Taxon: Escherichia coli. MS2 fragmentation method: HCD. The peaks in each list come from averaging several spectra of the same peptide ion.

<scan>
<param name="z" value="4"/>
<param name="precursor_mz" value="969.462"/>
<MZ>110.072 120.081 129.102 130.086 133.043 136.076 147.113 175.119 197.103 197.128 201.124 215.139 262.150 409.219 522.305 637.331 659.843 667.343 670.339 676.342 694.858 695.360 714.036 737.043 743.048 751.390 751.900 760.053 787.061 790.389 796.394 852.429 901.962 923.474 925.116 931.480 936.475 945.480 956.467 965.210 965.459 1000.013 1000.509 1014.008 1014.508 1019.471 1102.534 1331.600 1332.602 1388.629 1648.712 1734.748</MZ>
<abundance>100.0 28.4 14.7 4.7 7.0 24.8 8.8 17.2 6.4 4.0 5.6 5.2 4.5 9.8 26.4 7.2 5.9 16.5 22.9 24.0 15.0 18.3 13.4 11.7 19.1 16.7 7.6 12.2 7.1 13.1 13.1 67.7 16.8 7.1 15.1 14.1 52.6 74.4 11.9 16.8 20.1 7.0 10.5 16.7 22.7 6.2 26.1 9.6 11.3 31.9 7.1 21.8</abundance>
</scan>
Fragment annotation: 175.12 is y1 | 262.15 is y2 | 409.22 is y3 | 522.31 is y4 | 637.33 is y5 | 1102.53 is y9 | 1648.71 is y14 | 694.86 is b12^2 | 852.43 is b15^2 | 901.96 is b16^2 | 945.48 is b17^2 | 1014.01 is b18^2 | 676.34 is b18^3 | 714.04 is b19^3 | 743.05 is b20^3 | 796.39 is b21^3 | 1019.47 is b8-NH3 | 936.48 is b17-H2O^2 | 965.21 is precursor-NH3^4 | 201.12 is internal IS | 110.07 is immonium H | 120.08 is immonium F | 133.04 is immonium C(cam) | 136.08 is immonium Y | 695.36 is b12^2 13C | 965.46 is precursor-NH3^4 13C | 1014.51 is b18^2 13C
Ranking:
- YRENRPGYPAIAISDVSHISC(+57.02)VGN(+0.98)DFGFNDIFSR, 0.65
- YRENRPGYPAIAISDVSHISC(+57.02)VGNDFGFN(+0.98)DIFSR, 0.15
- YREN(+0.98)RPGYPAIAISDVSHISC(+57.02)VGNDFGFNDIFSR, 0.05
The peaks do not settle the modification site.
Protein's organism: Escherichia coli